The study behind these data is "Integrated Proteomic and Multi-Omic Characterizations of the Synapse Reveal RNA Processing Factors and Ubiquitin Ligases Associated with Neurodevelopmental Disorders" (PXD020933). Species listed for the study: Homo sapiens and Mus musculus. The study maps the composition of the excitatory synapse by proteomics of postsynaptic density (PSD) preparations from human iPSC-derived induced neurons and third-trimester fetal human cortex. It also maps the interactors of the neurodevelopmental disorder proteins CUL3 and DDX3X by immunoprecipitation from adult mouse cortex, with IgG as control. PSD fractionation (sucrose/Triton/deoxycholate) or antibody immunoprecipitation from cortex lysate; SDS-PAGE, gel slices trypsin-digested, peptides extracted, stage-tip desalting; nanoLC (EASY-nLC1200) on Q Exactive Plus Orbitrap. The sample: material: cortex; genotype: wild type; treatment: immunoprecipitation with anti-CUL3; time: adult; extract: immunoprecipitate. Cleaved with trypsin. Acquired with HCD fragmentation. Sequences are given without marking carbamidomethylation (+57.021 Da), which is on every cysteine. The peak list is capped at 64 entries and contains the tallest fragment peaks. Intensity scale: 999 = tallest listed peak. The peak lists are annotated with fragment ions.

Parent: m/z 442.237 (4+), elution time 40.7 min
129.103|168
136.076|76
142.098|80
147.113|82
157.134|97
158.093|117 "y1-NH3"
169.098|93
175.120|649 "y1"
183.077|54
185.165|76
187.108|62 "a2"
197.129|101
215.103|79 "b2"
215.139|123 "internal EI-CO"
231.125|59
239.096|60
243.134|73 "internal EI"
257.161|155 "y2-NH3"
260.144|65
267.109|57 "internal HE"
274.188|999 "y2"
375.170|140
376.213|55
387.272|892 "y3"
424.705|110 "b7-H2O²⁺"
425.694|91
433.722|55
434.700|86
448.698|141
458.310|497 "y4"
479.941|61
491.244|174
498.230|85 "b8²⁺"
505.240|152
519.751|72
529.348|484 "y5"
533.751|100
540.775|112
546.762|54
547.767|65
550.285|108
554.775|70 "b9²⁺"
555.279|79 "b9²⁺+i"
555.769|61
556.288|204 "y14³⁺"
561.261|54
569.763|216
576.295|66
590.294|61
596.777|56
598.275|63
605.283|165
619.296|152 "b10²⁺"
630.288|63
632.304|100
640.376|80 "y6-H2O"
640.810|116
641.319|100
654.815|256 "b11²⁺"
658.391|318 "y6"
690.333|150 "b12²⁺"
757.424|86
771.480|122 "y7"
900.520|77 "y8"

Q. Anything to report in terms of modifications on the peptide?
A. No reportable modification.

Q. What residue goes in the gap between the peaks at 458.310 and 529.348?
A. The gap equals 71.038 and corresponds to alanine (A), which has a residue mass of 71.037.

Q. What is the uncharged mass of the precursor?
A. In daltons, 1764.919, from (m/z − 1.00728) × 4.

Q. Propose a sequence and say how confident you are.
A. VDDDRKHEIEAAIVR
Assignment confidence: almost certain, 99%
Also possible: none